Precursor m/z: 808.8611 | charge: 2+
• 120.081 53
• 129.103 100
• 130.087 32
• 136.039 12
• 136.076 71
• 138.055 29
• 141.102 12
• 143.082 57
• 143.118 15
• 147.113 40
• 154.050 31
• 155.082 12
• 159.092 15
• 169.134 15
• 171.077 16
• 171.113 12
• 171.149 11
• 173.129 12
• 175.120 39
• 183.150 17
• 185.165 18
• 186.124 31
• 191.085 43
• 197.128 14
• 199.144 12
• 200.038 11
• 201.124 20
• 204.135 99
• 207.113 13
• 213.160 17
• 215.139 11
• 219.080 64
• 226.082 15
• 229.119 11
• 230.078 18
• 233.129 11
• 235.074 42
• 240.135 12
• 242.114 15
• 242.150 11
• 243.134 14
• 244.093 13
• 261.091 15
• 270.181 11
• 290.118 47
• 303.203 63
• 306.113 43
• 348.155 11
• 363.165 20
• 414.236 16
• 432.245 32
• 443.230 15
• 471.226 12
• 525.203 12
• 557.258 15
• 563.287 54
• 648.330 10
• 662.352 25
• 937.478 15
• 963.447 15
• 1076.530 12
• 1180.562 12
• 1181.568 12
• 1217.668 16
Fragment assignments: immonium F = 120.081; y1-H2O = 129.103; y1-NH3 = 130.087; y1 = 147.113; y2-H2O = 186.124; a2 = 191.085; y2 = 204.135; b2 = 219.080; b3 = 290.118; y3 = 303.203; y4-H2O = 414.236; y4 = 432.245; y5 = 563.287; y6 = 662.352; y8 = 937.478; y10 = 1180.562; y10 isotope = 1181.568
Proposed peptides:
  SMAM[+15.9949]NEQFVMEVGK: 0.75
  SM[+15.9949]AMNEQFVMEVGK: 0.20
The fragments leave the site open.
Organism: Mus musculus
Measured neutral mass: 1615.708 Da

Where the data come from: Taxonomy: Mus musculus. The protease here was trypsin. Spectra from Q Exactive HF, fragmentation method HCD.